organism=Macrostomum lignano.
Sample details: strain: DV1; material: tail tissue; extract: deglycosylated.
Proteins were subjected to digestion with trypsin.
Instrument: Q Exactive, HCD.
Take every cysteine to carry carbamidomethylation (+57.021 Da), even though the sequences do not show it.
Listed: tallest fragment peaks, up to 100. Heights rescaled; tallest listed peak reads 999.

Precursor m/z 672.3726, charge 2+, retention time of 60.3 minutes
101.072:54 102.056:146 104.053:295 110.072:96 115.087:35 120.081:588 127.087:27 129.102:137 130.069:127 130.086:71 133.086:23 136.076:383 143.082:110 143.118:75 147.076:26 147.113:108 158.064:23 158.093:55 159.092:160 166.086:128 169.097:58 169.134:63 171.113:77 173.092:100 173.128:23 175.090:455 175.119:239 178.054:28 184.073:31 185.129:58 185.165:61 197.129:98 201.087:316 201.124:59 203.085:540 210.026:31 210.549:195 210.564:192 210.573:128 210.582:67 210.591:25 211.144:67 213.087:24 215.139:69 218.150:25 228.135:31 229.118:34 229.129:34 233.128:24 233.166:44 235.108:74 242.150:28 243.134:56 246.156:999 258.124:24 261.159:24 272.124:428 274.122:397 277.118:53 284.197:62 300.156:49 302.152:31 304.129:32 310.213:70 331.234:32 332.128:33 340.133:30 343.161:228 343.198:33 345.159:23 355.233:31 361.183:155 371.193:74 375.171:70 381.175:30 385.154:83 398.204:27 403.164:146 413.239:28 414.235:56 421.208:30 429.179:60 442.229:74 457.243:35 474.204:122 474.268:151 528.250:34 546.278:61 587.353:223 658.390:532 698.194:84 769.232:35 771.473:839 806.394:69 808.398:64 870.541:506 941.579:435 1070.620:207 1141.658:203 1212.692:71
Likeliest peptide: MAAEAVLALLDAR, 99%
Precursor mass error: +2.1 ppm
Matched intensity: 66%
Cleavages seen: 12 of 12
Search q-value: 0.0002
Residues whose order the peaks leave open: none
Explained peaks: {"immonium E": 102.056, "immonium M": 104.053, "int AA-CO": 115.087, "int AA": 143.082, "int AV-CO": 143.118, "y1-NH3": 158.093, "int AV": 171.113, "int AE-CO": 173.092, "a2": 175.090, "y1": 175.119, "int LA": 185.129, "int AE": 201.087, "int LD-CO": 201.124, "b2": 203.085, "int LD": 229.118, "y2-NH3": 229.129, "y2": 246.156, "int AAE": 272.124, "b3": 274.122, "int AVL": 284.197, "int EAV": 300.156, "int AAEA": 343.161, "int AVLA": 355.233, "y3": 361.183, "int AEAV": 371.193, "a4": 375.171, "b4-H2O": 385.154, "b4": 403.164, "int EAVL": 413.239, "y4-NH3": 457.243, "b5": 474.204, "y4": 474.268, "y5": 587.353, "y6": 658.390, "y7": 771.473, "y8": 870.541, "y9": 941.579, "y10": 1070.620, "y11": 1141.658, "y12": 1212.692}